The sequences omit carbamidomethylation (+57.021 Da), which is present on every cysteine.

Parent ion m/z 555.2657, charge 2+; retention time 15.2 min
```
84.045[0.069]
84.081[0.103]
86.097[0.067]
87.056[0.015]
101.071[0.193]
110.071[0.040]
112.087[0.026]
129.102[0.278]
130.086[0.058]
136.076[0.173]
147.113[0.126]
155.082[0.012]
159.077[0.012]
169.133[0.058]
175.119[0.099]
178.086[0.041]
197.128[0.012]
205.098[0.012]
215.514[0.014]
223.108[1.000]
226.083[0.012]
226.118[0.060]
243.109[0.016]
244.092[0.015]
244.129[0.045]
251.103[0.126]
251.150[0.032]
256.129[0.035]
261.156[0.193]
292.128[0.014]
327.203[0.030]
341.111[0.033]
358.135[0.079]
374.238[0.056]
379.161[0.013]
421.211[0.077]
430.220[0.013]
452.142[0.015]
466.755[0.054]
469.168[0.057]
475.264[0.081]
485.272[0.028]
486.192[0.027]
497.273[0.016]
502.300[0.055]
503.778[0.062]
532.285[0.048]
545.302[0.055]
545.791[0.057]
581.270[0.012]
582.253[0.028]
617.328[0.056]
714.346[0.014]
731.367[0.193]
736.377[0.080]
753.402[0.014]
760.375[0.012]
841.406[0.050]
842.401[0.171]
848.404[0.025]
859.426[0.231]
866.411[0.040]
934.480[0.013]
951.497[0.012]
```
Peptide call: SYQNDQINK, very high, 99%
Modified residues: none
Chemical formula: C46H72N14O18
Calculated mass: 1108.5149 Da
Precursor error: +1.8 ppm
Bond coverage: 7 of 8
From protein: Eukaryotic translation initiation factor 3 subunit L (100114220, A0A7M7G384)
Protein positions: 318-326
Species: Nasonia vitripennis
Neutral mass: 1108.517 Da
Peak assignments:
147.113  y1
261.156  y2
374.238  y3
502.300  y4
617.328  y5
731.367  y6
859.426  y7
430.220  y7 2+
251.103  b2
379.161  b3
129.102  y1-H2O
130.086  y1-NH3
244.129  y2-NH3
485.272  y4-NH3
714.346  y6-NH3
842.401  y7-NH3
421.211  y7-H2O 2+
223.108  a2
243.109  int QN
244.092  int DQ
292.128  int YQ
358.135  int QND
486.192  int QNDQ
84.045  imm. Q-NH3
84.081  imm. K-NH3
86.097  imm. L/I
87.056  imm. N
101.071  imm. Q
136.076  imm. Y

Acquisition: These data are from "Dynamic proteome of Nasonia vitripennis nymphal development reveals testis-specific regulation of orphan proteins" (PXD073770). Species sampled: Nasonia vitripennis. The protein sample was treated with trypsin for digestion. The peptides were measured on Q Exactive HF.